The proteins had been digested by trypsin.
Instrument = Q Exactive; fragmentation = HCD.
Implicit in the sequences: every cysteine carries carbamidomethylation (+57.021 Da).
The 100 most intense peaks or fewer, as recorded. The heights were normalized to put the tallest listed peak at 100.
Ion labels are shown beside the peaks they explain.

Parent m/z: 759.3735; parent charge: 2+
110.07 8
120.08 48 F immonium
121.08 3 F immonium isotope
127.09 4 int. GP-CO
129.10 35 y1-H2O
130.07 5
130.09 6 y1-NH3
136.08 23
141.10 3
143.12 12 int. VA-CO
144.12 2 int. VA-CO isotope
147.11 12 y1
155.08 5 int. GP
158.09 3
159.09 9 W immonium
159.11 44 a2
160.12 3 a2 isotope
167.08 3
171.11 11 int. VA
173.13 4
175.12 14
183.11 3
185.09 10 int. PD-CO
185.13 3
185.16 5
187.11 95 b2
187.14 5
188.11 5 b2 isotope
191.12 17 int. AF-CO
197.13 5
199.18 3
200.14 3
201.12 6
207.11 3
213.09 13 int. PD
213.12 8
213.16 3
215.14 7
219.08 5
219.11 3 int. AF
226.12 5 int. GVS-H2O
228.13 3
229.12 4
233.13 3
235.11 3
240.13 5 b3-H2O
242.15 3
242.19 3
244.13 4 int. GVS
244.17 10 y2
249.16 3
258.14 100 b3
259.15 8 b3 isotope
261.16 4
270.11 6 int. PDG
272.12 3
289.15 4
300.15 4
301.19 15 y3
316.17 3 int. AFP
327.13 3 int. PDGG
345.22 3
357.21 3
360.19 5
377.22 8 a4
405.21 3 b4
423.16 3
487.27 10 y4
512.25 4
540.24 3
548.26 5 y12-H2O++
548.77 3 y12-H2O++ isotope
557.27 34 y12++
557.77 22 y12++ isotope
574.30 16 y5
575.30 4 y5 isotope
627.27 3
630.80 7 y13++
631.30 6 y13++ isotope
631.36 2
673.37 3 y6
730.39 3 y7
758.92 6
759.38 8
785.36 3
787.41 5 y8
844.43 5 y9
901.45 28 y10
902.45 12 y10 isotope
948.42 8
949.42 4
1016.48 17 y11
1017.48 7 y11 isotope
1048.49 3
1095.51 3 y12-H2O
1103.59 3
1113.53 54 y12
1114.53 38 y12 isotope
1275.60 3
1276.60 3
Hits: {"SVAFPDGGGGVSWGPK": 0.99}
Molecular formula: C69H100N18O21 | Matched intensity: 78% | Bonds covered: 14 of 15 | Observed mass: 1516.732 Da | Order taken from the database: S1-V2